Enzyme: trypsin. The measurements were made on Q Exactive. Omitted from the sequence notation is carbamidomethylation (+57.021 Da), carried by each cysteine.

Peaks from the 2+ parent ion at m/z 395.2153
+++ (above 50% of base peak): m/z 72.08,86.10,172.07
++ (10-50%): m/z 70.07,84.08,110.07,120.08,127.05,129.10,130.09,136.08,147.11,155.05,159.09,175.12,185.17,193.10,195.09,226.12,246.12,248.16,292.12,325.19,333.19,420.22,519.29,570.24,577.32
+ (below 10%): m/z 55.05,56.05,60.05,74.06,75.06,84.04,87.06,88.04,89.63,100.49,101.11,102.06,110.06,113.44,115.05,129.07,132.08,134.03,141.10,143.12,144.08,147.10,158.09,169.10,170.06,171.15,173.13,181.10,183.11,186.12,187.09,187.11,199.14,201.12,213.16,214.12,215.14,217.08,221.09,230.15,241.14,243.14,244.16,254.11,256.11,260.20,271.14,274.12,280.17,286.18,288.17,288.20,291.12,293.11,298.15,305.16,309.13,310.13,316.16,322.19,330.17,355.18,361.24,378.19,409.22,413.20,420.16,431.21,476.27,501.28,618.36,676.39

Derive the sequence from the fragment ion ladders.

Precursor m/z 395.2153 at 2+ works out to 788.416 Da neutral mass.

y series read C-terminus first; origin at water plus a proton (19.018):
y1 147.11: +128.09 = K
y2 333.19: +186.08 = W
y3 420.22: +87.03 = S
y4 519.29: +99.07 = V
y5 618.36: +99.07 = V
Difference between MH+ and the last y ion: 171.06 = maybe G + N; order not shown

With a proton (1.007) as the starting point, the b ladder from the N-terminus reads:
b2 172.07: +171.06 = maybe G + N; order not shown
b3 271.14: +99.07 = V

These singly charged ions give only part of the sequence: [171.06 Da]VVSWK.

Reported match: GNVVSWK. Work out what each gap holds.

171.06 Da is GN, whose residues add up to 171.064.
Total: 788.418 Da calculated, 788.416 Da from the precursor.

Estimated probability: 98%
Peak assignments: 147.11 = y(1)+, 333.19 = y(2)+, 420.22 = y(3)+, 519.29 = y(4)+, 618.36 = y(5)+, 172.07 = b(2)+, 271.14 = b(3)+, 129.10 = y(1)-H2O+, 130.09 = y(1)-NH3+, 501.28 = y(4)-H2O+, 155.05 = b(2)-NH3+, 254.11 = b(3)-NH3+, 144.08 = a(2)+, 243.14 = a(3)+, 286.18 = internal VVS, 60.05 = immonium S, 72.08 = immonium V, 84.08 = immonium K-NH3, 87.06 = immonium N, 101.11 = immonium K, 159.09 = immonium W